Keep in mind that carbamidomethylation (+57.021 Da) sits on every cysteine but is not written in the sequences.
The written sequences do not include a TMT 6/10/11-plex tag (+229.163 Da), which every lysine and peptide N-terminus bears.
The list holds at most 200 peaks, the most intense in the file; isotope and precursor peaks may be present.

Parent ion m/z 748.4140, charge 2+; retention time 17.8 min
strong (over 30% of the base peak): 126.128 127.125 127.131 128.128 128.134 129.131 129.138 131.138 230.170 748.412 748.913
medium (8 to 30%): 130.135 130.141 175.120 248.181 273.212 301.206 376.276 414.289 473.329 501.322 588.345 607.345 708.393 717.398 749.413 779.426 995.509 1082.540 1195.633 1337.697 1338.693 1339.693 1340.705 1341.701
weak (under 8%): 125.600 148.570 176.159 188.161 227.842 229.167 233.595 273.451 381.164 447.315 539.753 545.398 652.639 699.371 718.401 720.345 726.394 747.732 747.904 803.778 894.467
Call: ALSTDATCAK [0.99]
Elemental formula: C57[13C]8H112N14[15N]2O21S
Monoisotopic mass: 1494.8118 Da
Matched intensity: 80%
Bonds covered: 9 of 9
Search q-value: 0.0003
Source protein: Ephrin type-A receptor 4 (EPHA4, P54764)
Protein positions: 283-292
Organism: Homo sapiens
Observed mass: 1494.813 Da
Ion assignments: 376.28 = y1, 447.32 = y2, 607.35 = y3, 708.39 = y4, 779.43 = y5, 894.47 = y6, 995.51 = y7, 1082.54 = y8, 1195.63 = y9, 301.21 = b1, 414.29 = b2, 501.32 = b3, 717.40 = b5, 273.21 = a1, 473.33 = a3, 748.41 = parent²⁺, 230.17 = tag ion, 126.13 = reporter ion, 127.13 = reporter ion, 127.13 = reporter ion, 128.13 = reporter ion, 128.13 = reporter ion, 129.13 = reporter ion, 129.14 = reporter ion, 130.14 = reporter ion, 130.14 = reporter ion, 131.14 = reporter ion, 718.40 = b5 iso1, 748.91 = parent²⁺ iso1, 749.41 = parent²⁺ iso2

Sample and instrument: Organism: Homo sapiens. The sample: material: vitreous humor. The proteins were cleaved with trypsin. These are HCD spectra acquired on Orbitrap Exploris 480.